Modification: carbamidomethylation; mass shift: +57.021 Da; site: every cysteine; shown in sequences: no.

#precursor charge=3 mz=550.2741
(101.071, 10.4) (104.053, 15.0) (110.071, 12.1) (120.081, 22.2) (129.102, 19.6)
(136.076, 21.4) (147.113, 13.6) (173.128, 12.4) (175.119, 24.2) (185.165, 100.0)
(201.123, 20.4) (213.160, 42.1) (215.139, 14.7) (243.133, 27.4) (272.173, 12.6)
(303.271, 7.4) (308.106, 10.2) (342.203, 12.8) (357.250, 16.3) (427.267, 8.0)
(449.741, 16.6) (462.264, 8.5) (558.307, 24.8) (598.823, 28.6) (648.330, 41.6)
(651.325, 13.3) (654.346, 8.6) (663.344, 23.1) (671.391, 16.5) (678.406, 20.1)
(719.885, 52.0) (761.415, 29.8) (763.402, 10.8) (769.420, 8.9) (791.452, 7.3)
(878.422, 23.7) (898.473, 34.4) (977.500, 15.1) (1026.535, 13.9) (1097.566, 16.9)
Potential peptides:
  VIEQLGTPCPEFMK, probability 90%
Molecular formula: C73H117N17O22S2 | Monoisotopic mass: 1647.8001 Da | Intensity explained: 30% | Cleavages seen: 4 of 13 | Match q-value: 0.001 | Measured neutral mass: 1647.800 Da
Assigned peaks: 147.113 y1, 651.325 y5, 213.160 b2, 342.203 b3, 129.102 y1-H2O, 185.165 a2, 101.071 Q immonium, 104.053 M immonium, 120.081 F immonium

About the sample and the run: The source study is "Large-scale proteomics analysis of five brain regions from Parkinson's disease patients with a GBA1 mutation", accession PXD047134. Sample: Homo sapiens. Sample conditions: material: brain tissue; clinical group: idiopathic Parkinson's disease. Proteins were proteolysed with trypsin. For these measurements the instrument was Q Exactive HF and fragmentation was done by HCD.